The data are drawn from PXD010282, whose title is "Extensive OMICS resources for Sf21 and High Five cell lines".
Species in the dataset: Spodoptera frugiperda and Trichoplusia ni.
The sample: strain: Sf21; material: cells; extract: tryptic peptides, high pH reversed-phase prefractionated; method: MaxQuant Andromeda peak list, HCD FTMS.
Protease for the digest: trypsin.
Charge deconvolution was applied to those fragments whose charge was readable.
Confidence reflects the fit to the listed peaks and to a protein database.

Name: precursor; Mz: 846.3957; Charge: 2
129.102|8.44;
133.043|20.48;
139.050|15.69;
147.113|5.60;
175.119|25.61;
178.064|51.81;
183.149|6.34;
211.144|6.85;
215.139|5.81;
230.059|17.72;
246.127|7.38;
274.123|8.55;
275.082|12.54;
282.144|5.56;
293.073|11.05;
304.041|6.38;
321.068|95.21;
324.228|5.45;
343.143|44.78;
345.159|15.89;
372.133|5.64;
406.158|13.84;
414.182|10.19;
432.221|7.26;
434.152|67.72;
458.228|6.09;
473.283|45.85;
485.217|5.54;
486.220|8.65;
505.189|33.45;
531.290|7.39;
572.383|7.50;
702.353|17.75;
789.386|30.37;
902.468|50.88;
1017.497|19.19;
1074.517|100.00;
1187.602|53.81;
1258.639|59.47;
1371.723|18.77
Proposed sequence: C[+57.0215]C[+57.0215]IALGDLSGGDQAVR
Confidence: 0.99
Calculated monoisotopic mass: 1690.7767 Da | Error: +0.1 ppm | Intensity explained: 73% | From protein: DnaJ homolog subfamily C member 7 (SFRICE000738.2, A0A2H1WDK6) | Position in protein: 102-117 | Precursor neutral mass: 1690.777 Da
Fragment ions:
- 133.043: a1
- 175.119: y1
- 246.127: int(C[+57.0215]I-CO)
- 274.123: int(C[+57.0215]I)
- 293.073: a2
- 321.068: b2
- 345.159: int(C[+57.0215]IA)
- 406.158: a3
- 434.152: b3
- 473.283: y4
- 505.189: b4
- 702.353: y7
- 789.386: y8
- 902.468: y9
- 1017.497: y10
- 1074.517: y11
- 1187.602: y12
- 1258.639: y13
- 1371.723: y14